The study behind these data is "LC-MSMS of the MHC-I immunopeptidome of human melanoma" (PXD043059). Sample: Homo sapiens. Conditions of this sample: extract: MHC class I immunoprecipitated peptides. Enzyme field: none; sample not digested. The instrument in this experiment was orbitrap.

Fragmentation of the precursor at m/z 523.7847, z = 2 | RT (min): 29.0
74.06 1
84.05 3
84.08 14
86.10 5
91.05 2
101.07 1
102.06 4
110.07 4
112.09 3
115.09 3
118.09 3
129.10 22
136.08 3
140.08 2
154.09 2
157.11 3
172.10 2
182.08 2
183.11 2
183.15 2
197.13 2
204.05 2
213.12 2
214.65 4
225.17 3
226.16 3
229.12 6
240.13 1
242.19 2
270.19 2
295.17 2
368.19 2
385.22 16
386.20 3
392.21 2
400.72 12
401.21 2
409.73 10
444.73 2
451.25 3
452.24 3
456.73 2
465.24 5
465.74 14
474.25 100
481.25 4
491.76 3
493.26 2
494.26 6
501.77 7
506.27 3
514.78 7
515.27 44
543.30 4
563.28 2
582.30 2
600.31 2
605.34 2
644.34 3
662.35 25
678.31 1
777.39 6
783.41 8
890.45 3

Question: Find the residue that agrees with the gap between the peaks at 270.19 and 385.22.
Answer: That is a gap of 115.03, so it matches aspartate (D) (residue mass 115.03).

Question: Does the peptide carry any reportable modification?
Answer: No, there is none to report.

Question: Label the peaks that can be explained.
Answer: 118.09 = y1 | 605.34 = y5 | 662.35 = y6 | 890.45 = y8 | 270.19 = b2 | 385.22 = b3 | 543.30 = b5 | 644.34 = b6 | 400.72 = b7++ | 465.24 = b8++ | 229.12 = y2-H2O | 386.20 = y3-NH3 | 368.19 = b3-NH3 | 783.41 = b7-NH3 | 392.21 = b7-NH3++ | 456.73 = b8-NH3++ | 242.19 = a2 | 514.78 = precursor-H2O++ | 515.27 = precursor-NH3++ | 74.06 = immonium T | 84.05 = immonium E-H2O | 86.10 = immonium L/I | 102.06 = immonium E | 112.09 = immonium R-NH3

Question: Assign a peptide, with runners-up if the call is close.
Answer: RIDGTTREV (0.99)

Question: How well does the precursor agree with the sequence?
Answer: Calculation gives m/z 523.7831, hence an error of +3.1 ppm.

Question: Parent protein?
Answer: Actin-binding protein WASF3 (WASF3, Q9UPY6), residues 184 to 192.

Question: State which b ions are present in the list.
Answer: b2, b3, b5, b6, b7 and b8.